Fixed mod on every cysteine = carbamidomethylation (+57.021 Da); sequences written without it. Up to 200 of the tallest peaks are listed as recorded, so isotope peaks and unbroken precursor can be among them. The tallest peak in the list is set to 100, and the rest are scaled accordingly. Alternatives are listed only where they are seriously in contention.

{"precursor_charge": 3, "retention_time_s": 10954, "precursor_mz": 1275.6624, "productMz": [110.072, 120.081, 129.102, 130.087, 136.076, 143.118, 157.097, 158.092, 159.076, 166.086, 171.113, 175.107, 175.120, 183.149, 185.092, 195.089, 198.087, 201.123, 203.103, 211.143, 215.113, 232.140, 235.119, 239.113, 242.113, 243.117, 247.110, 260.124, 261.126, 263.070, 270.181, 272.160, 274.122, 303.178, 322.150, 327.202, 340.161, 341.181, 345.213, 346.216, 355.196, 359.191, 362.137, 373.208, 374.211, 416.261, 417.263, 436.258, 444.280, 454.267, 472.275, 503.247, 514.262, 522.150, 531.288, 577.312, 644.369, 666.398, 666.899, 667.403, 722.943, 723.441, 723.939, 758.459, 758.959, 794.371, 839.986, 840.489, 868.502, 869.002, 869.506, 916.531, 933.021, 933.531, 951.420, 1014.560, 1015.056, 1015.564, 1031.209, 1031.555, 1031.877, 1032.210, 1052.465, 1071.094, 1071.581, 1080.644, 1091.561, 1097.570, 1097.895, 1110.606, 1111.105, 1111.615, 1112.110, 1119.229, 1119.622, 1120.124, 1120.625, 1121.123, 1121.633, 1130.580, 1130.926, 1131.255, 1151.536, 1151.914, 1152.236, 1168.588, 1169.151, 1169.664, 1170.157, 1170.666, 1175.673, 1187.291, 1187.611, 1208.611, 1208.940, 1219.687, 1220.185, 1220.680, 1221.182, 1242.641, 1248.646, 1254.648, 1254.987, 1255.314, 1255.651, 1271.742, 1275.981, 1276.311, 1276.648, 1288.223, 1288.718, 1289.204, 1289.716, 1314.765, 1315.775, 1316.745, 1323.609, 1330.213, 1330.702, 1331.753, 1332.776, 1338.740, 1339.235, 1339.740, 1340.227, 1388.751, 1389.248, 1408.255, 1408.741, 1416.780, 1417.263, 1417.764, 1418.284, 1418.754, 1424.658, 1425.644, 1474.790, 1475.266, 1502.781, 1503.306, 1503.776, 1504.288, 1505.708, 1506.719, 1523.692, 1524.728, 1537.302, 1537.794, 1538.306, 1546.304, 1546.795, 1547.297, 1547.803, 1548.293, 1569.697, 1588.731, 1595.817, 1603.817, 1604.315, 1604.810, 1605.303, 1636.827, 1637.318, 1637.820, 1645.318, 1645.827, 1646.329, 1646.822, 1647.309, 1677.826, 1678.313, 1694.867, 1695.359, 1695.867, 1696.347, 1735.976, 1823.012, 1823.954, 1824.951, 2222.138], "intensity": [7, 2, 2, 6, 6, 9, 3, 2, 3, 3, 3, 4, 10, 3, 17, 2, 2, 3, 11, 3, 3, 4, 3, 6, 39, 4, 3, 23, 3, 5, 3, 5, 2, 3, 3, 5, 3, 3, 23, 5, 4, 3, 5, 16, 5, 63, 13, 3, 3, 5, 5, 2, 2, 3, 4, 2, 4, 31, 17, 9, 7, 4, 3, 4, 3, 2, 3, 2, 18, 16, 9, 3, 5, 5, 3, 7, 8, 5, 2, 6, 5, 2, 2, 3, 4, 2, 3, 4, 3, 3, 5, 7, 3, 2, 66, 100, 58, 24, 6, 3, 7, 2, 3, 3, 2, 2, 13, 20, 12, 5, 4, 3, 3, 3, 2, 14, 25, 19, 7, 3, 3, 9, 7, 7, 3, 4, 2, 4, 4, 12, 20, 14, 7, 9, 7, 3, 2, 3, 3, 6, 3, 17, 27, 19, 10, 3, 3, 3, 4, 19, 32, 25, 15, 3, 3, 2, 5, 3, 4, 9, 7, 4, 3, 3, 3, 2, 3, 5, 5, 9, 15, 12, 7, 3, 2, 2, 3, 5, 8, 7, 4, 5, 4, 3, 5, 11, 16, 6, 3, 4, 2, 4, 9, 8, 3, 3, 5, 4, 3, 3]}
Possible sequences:
1. TTGIVM[+15.9949]DSGDGVTHTVPIYEGYALPHAILRLDLAGR (confidence 99%)
Calculated mass: 3823.9567 Da | Share of listed intensity explained: 70% | Bond coverage: 26 of 35 | Precursor neutral mass: 3823.965 Da | Order not fixed by the main ion series: S8-D10, G11-V12, P25-R30
Fragment matches: 1120.12 [y20++ 13C]; 1119.62 [y20++]; 416.26 [y4]; 1120.63 [y20++ 13C2]; 242.11 [b3-H2O]; 666.40 [y12++]; 1339.24 [y24++ 13C]; 1220.19 [y22++ 13C]; 1121.12 [y20++ 13C3]; 260.12 [b3]; 345.21 [a4]; 1288.72 [y23++ 13C]; 1339.74 [y24++ 13C2]; 1220.68 [y22++ 13C2]; 1416.78 [y26++]; 868.50 [y16++]; 666.90 [y12++ 13C]; 1338.74 [y24++]; 185.09 [b2-H2O]; 869.00 [y16++ 13C]; 373.21 [b4]; 1546.80 [y29++ 13C]; 1219.69 [y22++]; 417.26 [y4 13C]; 1169.15 [y21++]; 1547.30 [y29++ 13C2]; 1288.22 [y23++]; 203.10 [b2]; 175.12 [y1]; 1546.30 [y29++]; 1314.77 [y12-NH3]; 869.51 [y16++ 13C2]; 667.40 [y12++ 13C2]; 143.12 [GI-CO internal]; 1604.32 [y30++ 13C]; 1015.06 [y18++ 13C]; 1014.56 [y18++]; 1315.78 [y12-NH3 13C]; 1547.80 [y29++ 13C3]; 1111.62 [y20-H2O++ 13C2]; 1604.81 [y30++ 13C2]; 110.07 [Imm-H]; 1221.18 [y22++ 13C3]; 722.94 [y13++]; 136.08 [Imm-Y]; 239.11 [TH internal]; 933.02 [y17++]; 454.27 [b5-H2O]; 933.53 [y17++ 13C]; 374.21 [b4 13C]; 1015.56 [y18++ 13C2]; 1603.82 [y30++]; 1111.11 [y20-H2O++ 13C]; 1538.31 [y29-H2O++ 13C2]; 472.28 [b5]; 272.16 [TGI internal]; 346.22 [a4 13C]; 1537.79 [y29-H2O++ 13C]; 362.14 [VM[+15.9949]D internal]; 263.07 [M[+15.9949]D internal]; 644.37 [y6]; 175.11 [a2]; 723.44 [y13++ 13C]; 355.20 [b4-H2O]; 243.12 [b3-H2O 13C]; 1605.30 [y30++ 13C3]; 758.46 [y14++]; 531.29 [y5]; 232.14 [y2]; 215.11 [y2-NH3]; 1735.98 [y16]; 340.16 [THT internal]; 1110.61 [y20-H2O++]; 1408.26 [y26-NH3++]; 171.11 [GI internal]; 444.28 [a5]; 1537.30 [y29-H2O++]; 201.12 [VT internal]; 211.14 [PI internal]; 303.18 [y3]; 235.12 [PH internal]; 839.99 [y15++]; 758.96 [y14++ 13C]; 1112.11 [y20-H2O++ 13C3]; 261.13 [b3 13C]; 1424.66 [b15-CH4SO]; 723.94 [y13++ 13C2]; 1071.09 [y19++]; 322.15 [THT-H2O internal]; 157.10 [GV internal]; 1330.21 [y24-NH3++]; 270.18 [GIV internal]; 247.11 [VM[+15.9949] internal]; 159.08 [TG internal]; 183.15 [PI-CO internal]; 158.09 [y1-NH3]; 840.49 [y15++ 13C]; 514.26 [y5-NH3]; 129.10 [GV-CO internal]; 1080.64 [y10-NH3]; 1323.61 [b14-CH4SO]; 503.25 [PIYE internal]; 794.37 [b16++]

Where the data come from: This sample is of Homo sapiens origin. Experimental condition: material: peripheral blood mononuclear cells; treatment: inflammatory stimulation; extract: nuclear proteins; method: Q Exactive LC-MS/MS. Digest: trypsin. The fragments were produced by HCD.